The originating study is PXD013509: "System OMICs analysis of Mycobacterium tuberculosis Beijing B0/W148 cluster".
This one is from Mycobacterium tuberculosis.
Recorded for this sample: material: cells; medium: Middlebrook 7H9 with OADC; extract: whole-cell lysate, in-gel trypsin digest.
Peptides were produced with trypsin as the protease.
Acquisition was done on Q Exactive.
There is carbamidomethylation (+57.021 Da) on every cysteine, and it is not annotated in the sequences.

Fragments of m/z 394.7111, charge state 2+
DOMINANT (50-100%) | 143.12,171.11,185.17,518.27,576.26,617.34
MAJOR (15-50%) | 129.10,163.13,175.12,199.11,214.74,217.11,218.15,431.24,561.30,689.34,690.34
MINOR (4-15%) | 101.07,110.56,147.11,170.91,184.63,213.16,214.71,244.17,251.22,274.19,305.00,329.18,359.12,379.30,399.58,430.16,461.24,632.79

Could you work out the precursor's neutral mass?
Taking the proton mass 1.00728 off the m/z and then multiplying by 2 gives 787.408 Da.

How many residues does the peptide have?
Length: 7 residues.

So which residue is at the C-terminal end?
K = lysine.

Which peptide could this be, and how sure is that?
  VIDDQAK (almost certain)

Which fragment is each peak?
y1	147.11
y2	218.15
y4	461.24
y5	576.26
y6	689.34
b2	213.16
y1-H2O	129.10
y3-NH3	329.18
a2	185.17
internal-DDQ	359.12
internal-DDQA	430.16
immonium Q	101.07

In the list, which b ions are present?
b2.